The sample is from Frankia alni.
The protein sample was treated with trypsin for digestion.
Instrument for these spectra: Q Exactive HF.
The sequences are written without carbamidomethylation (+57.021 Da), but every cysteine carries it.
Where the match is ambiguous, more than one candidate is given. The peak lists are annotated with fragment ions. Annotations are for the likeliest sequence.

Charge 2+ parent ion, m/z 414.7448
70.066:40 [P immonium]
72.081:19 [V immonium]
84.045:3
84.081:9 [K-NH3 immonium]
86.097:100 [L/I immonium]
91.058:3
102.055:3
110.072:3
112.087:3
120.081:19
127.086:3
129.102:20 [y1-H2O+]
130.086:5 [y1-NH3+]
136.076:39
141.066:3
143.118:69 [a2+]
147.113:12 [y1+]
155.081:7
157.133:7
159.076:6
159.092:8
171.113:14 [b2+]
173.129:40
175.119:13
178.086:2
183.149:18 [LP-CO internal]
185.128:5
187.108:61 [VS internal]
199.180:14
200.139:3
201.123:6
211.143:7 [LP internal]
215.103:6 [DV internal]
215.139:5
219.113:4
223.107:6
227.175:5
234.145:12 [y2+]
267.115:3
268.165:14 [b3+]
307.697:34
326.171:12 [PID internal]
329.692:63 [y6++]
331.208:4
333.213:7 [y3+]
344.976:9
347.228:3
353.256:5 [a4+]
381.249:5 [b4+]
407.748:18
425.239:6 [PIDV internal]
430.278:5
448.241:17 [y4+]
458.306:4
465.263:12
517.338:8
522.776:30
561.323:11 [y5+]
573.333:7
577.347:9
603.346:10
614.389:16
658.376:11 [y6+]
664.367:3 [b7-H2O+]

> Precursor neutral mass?
The neutral mass is 827.475 Da, from (m/z − 1.00728) × 2.

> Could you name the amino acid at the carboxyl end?
K, lysine.

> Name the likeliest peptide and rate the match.
GLPIDVSK (98%)

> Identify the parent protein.
Argininosuccinate synthase (argG, Q0RFB2), residues 163 to 170.

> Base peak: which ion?
The ion at m/z 86.097 is L/I immonium, corresponding to the immonium ion of leucine or isoleucine.